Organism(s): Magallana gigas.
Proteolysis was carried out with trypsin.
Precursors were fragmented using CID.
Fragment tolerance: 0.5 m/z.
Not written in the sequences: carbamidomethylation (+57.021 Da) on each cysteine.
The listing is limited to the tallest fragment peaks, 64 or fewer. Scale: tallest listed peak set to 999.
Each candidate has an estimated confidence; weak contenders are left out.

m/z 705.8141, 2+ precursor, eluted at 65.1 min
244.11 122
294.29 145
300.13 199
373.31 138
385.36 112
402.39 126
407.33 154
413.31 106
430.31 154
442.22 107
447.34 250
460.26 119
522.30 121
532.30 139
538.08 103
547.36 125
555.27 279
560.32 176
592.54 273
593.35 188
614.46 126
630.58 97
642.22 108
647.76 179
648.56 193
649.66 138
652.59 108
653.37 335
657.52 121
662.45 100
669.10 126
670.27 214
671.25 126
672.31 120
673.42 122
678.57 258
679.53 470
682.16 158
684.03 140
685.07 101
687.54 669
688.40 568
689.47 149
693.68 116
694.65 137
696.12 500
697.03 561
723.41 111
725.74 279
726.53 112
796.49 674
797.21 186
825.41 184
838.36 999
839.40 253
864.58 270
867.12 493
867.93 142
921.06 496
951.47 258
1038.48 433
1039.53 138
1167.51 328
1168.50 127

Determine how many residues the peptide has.
A total of 12 residues.

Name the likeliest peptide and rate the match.
NEESICMDTIAK
Confidence: confident
Competing matches: none in contention

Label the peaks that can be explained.
b2 244.11; b4-H2O 442.22; b4 460.26; y5 547.36; b5-H2O 555.27; prec-H2O++ 697.03; y7 838.36; y7 isotope 839.40; y8 951.47; y9 1038.48; y9 isotope 1039.53; y10 1167.51; y10 isotope 1168.50